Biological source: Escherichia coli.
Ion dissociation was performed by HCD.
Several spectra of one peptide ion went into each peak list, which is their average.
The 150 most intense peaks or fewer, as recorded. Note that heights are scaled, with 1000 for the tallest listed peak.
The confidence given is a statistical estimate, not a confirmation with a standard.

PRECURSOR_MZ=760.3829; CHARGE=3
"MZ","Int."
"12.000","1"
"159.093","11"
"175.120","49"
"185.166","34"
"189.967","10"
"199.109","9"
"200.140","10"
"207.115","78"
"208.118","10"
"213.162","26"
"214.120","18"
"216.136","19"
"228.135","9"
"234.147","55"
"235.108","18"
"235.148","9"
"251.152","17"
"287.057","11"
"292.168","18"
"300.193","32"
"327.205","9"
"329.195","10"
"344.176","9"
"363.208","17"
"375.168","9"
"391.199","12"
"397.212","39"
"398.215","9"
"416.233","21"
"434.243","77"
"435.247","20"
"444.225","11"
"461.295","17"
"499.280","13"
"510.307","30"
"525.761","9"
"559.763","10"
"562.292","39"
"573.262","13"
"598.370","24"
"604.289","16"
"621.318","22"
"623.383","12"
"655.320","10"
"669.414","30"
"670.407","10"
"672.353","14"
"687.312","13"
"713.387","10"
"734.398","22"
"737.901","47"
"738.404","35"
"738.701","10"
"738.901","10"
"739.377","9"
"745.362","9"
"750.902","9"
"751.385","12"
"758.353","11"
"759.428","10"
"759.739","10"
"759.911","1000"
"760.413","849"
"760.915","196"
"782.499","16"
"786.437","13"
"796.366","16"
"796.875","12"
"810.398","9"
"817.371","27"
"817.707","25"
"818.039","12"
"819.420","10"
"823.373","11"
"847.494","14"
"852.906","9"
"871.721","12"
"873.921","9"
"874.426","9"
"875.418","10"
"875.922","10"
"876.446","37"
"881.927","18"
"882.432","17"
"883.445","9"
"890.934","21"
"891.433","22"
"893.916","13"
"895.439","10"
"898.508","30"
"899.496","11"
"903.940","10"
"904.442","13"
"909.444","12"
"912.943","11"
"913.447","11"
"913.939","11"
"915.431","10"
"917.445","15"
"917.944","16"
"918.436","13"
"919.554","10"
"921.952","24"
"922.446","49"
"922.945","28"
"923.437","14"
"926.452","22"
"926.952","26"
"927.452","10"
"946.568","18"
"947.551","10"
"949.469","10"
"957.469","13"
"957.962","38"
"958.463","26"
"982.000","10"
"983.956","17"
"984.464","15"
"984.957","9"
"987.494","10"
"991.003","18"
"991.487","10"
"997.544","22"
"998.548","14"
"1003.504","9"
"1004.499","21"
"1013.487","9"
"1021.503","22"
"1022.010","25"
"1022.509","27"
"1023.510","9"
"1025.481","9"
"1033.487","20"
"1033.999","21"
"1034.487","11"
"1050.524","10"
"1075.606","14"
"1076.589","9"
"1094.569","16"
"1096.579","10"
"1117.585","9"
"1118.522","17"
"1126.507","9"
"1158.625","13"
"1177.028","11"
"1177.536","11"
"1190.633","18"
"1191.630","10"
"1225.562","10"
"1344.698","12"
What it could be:
  AYKAPSLY[Nitro]QTNPNYILYSK [99%]
Modifications: nitration on Y8
Chemical formula: C105H155N25O32
Theoretical neutral mass: 2278.1270 Da
Bond coverage: 8 of 18
Protein: Ferrienterobactin receptor (fepA, P05825)
Ion assignments:
mz,ion
234.147,y2+
397.212,y3+
199.109,y3++
623.383,y5+
786.437,y6+
997.544,y8+
499.280,y8++
235.108,b2+
363.208,b3+
434.243,b4+
216.136,y2-H2O+
1094.569,y9-NH3+
416.233,b4-H2O+
922.446,b8-NH3+
525.761,b9-NH3++
207.115,a2+
375.168,int PNY
391.199,int NYI
208.118,a2+ 13C
235.148,y2+ 13C
398.215,y3+ 13C
435.247,b4+ 13C
923.437,b8-NH3+ 13C
998.548,y8+ 13C